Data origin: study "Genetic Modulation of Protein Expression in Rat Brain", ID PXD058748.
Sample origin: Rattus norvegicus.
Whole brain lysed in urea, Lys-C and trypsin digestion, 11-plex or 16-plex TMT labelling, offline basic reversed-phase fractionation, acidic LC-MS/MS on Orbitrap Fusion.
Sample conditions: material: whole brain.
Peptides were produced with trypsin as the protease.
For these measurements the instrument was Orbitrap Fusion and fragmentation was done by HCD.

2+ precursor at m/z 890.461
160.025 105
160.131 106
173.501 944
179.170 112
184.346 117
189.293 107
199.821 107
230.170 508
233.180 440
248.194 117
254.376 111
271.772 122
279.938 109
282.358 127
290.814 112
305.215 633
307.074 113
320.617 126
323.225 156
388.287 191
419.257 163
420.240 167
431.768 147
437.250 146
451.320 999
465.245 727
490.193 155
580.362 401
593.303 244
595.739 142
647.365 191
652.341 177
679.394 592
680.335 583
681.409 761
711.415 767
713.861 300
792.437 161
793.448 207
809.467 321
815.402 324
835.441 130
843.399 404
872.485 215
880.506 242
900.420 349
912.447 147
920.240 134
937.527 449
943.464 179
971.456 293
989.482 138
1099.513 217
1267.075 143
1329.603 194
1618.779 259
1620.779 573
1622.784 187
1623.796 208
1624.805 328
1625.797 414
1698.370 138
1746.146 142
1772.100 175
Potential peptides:
  [TMTpro]-C[Carbamidomethyl]QSYGAQTEK[TMTpro] [near certain, 99%]
Mods: a TMTpro tag on the N-terminus, carbamidomethylation on C1 and a TMTpro tag on K10 | Formula: C63[13C]14H124N16[15N]4O25S | Matched intensity: 44% | Bonds covered: 9 of 9 | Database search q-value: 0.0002 | Stretches of unproven order: none
Matched peaks: 305.22 = tag ion | 437.25 = a1 | 451.32 = y1 | 465.25 = b1 | 580.36 = y2 | 593.30 = b2 | 652.34 = a3 | 680.34 = b3 | 681.41 = y3 | 792.44 = y4-NH3 | 809.47 = y4 | 815.40 = a4 | 843.40 = b4 | 880.51 = y5 | 900.42 = b5 | 937.53 = y6 | 943.46 = a6 | 971.46 = b6 | 1099.51 = b7 | 1329.60 = b9